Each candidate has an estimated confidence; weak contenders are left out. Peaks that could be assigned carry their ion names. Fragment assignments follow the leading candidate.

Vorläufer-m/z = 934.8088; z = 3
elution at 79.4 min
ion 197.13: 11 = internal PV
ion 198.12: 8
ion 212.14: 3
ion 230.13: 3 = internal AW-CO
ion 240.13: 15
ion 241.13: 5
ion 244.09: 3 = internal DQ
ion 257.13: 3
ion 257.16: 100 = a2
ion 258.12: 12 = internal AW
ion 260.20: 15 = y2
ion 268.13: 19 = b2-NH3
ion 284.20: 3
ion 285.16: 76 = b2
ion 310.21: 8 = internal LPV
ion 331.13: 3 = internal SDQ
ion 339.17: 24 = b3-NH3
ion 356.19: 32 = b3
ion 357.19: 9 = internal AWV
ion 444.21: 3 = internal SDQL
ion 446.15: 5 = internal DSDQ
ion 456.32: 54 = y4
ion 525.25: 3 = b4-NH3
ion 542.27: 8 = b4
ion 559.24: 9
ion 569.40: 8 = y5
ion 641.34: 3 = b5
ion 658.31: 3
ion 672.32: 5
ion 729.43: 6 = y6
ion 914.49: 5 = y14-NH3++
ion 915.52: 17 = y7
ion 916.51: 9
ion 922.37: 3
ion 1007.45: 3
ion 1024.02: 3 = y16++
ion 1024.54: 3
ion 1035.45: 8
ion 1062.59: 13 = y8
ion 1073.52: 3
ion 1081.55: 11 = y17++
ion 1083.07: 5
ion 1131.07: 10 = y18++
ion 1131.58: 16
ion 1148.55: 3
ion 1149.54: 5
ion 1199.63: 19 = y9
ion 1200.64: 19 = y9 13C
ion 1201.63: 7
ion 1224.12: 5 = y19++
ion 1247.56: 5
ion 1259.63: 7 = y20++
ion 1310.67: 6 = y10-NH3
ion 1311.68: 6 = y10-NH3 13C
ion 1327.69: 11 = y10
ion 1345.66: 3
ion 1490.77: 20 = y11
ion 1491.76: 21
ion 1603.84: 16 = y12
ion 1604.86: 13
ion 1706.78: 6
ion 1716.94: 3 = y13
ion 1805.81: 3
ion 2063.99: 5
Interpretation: (cam)-NLAWVDSDQLLYQHFWC(cam)LPVIK, 50%

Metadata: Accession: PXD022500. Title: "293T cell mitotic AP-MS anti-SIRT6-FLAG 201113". The sample material stems from Homo sapiens. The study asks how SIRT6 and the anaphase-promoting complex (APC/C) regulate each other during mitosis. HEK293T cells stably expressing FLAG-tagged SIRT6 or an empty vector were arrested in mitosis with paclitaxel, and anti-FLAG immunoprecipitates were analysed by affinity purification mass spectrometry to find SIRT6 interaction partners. Conditions of this sample: strain: HEK293T; material: cells; treatment: paclitaxel (mitotic arrest); time: mitosis; medium: DMEM with 10% fetal bovine serum; extract: anti-FLAG immunoprecipitation, in-gel digest. Proteins were proteolysed with trypsin. Spectra were recorded on Q Exactive HF using HCD fragmentation.